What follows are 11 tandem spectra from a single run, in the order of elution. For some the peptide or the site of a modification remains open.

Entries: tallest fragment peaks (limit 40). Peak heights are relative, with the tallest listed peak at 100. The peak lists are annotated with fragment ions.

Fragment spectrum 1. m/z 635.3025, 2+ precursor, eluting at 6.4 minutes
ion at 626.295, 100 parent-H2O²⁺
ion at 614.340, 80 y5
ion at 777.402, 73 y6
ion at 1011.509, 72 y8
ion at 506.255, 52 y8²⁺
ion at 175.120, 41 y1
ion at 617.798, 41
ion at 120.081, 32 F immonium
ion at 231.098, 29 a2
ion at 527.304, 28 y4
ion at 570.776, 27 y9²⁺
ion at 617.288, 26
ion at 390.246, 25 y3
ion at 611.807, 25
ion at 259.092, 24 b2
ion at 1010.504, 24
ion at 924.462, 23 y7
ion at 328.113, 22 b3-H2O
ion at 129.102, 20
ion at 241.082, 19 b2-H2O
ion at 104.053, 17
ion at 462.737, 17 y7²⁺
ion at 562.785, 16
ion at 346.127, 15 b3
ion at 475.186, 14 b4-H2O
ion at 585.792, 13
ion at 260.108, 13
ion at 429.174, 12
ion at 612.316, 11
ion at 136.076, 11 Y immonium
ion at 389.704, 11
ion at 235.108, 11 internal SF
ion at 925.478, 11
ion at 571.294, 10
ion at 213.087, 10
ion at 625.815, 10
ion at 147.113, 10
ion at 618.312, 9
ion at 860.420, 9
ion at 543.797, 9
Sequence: EESFYSHSKR
Estimated confidence: 0.99

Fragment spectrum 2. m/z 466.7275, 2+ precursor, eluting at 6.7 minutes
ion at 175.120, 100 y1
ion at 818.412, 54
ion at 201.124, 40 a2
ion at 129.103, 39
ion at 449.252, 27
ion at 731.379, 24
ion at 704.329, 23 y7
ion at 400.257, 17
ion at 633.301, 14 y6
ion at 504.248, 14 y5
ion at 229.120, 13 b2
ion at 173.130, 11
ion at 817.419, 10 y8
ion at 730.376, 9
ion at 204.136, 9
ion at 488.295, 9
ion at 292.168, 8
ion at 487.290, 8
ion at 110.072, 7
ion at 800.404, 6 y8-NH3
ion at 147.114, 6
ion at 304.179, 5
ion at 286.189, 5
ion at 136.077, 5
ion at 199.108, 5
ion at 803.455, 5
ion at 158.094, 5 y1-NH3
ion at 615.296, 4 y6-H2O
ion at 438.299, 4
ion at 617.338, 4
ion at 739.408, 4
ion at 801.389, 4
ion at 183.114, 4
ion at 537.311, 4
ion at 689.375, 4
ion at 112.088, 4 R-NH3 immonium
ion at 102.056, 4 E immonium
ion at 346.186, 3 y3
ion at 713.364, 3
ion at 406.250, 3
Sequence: DLAEGTGNR
Estimated confidence: 0.99

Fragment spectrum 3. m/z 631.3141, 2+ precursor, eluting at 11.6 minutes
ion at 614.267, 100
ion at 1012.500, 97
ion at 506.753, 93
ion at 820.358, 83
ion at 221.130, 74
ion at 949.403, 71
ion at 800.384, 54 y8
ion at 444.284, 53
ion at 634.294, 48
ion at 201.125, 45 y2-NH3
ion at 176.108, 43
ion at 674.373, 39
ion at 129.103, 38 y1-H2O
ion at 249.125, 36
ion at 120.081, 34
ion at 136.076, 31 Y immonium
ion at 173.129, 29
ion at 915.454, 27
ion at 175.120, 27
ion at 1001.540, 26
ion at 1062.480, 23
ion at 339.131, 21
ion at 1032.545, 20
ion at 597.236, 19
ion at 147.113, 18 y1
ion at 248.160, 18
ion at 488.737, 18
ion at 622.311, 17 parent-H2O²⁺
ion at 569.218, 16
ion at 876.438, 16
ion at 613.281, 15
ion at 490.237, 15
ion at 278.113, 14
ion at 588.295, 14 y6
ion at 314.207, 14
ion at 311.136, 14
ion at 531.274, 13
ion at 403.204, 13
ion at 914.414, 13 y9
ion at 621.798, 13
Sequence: LAYNPDSPDAAK
Estimated confidence: 0.90
Apparently also in the isolation window: SLLEGEGSSGGGGR [z=2] - y1 175.12, b3 314.21, y5 403.20, y6 490.24, y8 634.29, y10 820.36, y11 949.40, y12 1062.48

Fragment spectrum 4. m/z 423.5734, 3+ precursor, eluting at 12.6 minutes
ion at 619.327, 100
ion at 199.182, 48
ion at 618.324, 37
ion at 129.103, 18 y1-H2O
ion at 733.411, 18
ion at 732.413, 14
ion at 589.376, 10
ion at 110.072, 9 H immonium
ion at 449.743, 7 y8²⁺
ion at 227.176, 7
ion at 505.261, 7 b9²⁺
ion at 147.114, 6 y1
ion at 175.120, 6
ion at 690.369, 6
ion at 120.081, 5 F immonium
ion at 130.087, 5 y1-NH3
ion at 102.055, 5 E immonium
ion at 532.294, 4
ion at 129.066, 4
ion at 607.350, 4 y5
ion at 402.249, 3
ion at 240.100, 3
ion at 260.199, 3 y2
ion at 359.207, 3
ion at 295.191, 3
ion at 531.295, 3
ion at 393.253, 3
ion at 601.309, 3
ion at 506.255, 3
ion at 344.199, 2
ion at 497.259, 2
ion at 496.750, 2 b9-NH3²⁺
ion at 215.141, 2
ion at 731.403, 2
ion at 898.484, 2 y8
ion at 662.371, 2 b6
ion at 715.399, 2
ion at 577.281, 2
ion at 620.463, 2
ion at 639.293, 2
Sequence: KIEPGHFAEIK
Estimated confidence: 0.90

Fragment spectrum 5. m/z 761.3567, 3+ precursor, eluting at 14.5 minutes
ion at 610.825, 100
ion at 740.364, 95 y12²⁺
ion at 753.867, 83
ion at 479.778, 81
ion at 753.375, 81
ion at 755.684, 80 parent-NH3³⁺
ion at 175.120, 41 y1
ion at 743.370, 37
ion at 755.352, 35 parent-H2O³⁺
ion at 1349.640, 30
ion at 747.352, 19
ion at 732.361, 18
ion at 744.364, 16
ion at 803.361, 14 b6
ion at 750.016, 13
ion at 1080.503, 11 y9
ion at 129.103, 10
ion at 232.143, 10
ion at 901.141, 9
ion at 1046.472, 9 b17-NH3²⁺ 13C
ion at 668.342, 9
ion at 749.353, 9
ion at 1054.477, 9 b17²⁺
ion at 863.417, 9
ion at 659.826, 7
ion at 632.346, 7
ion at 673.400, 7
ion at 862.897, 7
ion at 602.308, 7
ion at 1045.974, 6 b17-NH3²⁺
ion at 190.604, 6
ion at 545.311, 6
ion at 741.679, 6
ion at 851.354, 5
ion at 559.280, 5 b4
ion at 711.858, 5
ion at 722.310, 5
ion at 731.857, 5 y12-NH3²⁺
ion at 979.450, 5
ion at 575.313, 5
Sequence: MRRDEDNREPLYQGMTDR
Estimated confidence: 0.60

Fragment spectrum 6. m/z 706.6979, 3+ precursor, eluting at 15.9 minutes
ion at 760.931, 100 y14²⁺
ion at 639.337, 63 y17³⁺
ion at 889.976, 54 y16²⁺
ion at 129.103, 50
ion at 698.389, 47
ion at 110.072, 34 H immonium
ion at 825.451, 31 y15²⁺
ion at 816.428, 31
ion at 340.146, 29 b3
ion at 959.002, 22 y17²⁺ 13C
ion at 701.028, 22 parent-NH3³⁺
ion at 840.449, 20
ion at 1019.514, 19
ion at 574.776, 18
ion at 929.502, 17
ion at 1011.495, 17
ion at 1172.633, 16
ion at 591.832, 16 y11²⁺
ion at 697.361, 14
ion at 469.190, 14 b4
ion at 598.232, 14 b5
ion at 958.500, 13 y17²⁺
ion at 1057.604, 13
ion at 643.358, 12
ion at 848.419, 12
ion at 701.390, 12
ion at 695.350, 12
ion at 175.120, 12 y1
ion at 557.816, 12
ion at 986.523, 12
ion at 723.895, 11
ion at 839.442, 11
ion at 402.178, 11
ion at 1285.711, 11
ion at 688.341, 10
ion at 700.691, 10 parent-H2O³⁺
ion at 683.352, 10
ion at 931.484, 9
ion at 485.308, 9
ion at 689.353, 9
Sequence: AMHEEPQIPNFGKPGRGPR
Estimated confidence: 0.90

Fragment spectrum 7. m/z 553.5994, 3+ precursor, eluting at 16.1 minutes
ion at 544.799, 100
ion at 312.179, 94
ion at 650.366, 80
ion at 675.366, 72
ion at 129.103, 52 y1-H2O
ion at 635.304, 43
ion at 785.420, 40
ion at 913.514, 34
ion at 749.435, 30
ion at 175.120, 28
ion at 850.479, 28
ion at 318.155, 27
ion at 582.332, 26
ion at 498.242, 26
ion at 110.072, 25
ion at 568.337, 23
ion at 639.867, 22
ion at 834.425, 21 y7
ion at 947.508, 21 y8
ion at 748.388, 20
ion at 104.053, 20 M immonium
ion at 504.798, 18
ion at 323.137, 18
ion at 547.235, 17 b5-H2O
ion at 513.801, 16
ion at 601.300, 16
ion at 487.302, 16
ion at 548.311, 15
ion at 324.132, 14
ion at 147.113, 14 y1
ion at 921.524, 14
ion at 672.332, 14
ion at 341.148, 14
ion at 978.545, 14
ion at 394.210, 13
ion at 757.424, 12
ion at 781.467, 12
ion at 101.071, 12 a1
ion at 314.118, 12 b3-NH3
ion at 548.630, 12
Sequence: QAMAYM[Oxidation]LDEDTVKK
Estimated confidence: 0.60
Apparently also in the isolation window: SLREDALKLHADHR [z=3] - y1 175.12, y2 312.18, y4 498.24, y5 635.30, b6 672.33, y6 748.39, b7 785.42, b8 913.51

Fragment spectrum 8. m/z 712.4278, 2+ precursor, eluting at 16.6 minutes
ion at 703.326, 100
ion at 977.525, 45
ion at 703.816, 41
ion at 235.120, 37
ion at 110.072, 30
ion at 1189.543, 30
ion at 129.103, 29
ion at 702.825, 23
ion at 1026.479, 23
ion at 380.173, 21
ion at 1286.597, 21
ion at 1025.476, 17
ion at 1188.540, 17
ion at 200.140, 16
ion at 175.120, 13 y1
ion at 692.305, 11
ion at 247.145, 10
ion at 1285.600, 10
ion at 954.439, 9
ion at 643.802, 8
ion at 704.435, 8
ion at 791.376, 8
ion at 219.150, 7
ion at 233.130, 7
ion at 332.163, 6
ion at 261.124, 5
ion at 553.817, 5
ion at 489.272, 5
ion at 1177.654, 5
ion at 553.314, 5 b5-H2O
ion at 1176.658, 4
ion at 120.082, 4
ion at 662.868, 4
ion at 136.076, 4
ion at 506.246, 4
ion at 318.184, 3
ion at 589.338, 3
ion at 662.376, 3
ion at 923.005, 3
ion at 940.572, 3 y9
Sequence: RVVESVGVPVQVR
Estimated confidence: 0.60
Apparently also in the isolation window: HPYAYVGEMAER [z=2] - b2 235.12, y6 692.31, y7 791.38, y8 954.44, y9 1025.48, y10 1188.54

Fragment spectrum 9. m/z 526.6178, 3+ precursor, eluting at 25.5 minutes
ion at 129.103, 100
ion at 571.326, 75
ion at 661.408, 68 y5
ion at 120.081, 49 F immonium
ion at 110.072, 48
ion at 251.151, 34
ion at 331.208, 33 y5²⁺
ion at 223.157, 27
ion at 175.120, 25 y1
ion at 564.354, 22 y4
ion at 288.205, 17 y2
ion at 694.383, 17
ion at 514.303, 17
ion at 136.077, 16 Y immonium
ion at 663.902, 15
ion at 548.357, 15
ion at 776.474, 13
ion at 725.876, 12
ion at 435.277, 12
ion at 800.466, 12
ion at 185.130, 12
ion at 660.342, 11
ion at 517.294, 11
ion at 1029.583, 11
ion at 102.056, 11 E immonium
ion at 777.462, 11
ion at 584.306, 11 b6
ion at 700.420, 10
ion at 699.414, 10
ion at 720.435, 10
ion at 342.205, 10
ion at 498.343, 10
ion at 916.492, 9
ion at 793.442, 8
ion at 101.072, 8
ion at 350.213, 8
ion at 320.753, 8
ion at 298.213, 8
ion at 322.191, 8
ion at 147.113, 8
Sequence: GTKEPAFGEPYLLR
Estimated confidence: 0.90
Apparently also in the isolation window: HLALILDTKGPEIR [z=3] - b2 251.15, b3 322.19, b4 435.28, y4 514.30, b5 548.36, y5 571.33, b7 776.47, y7 800.47

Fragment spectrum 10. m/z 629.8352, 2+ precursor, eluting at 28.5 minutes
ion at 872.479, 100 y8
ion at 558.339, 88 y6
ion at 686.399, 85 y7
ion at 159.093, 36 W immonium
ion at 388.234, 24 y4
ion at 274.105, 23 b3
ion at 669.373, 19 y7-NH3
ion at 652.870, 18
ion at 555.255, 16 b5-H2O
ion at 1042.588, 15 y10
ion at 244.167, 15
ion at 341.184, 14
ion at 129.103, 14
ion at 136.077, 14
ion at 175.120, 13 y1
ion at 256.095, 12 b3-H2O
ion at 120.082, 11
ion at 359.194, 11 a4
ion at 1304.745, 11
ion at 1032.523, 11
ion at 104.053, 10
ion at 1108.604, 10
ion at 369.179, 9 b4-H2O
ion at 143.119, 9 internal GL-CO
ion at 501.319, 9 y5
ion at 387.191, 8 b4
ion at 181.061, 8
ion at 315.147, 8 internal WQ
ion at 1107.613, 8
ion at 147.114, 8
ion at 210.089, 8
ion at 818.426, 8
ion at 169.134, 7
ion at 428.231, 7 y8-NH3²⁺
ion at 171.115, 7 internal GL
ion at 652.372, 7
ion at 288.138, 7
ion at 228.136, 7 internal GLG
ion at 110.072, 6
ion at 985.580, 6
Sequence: ESGLWQGLGGVR
Estimated confidence: 0.99

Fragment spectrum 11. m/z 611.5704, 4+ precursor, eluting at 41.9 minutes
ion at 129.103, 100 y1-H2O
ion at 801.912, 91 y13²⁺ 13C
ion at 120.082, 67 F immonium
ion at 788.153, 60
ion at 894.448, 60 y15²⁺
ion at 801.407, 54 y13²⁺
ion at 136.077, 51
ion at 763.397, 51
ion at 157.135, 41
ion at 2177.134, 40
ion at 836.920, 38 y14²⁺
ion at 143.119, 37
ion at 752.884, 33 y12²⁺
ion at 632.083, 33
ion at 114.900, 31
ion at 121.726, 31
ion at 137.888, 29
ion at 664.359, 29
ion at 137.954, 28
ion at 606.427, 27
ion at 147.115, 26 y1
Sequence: MAGIVAIDAPFVDFKDMEAFKK
Estimated confidence: 0.60

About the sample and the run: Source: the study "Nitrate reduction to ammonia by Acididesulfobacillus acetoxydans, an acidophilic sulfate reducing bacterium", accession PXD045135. Species of origin: Acididesulfobacillus acetoxydans. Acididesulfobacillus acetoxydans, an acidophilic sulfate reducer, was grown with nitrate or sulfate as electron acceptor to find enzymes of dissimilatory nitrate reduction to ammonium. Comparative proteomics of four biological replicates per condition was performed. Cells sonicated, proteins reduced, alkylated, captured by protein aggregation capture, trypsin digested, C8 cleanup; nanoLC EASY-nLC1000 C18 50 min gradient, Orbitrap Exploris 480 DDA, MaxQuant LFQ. Sample details: strain: DSM 29876; material: cells; medium: anoxic basal medium with glycerol and yeast extract; time: mid-exponential phase; treatment: nitrate as electron acceptor (20 mM nitrate). Digest: trypsin. Instrument and fragmentation method: Orbitrap Exploris 480, HCD.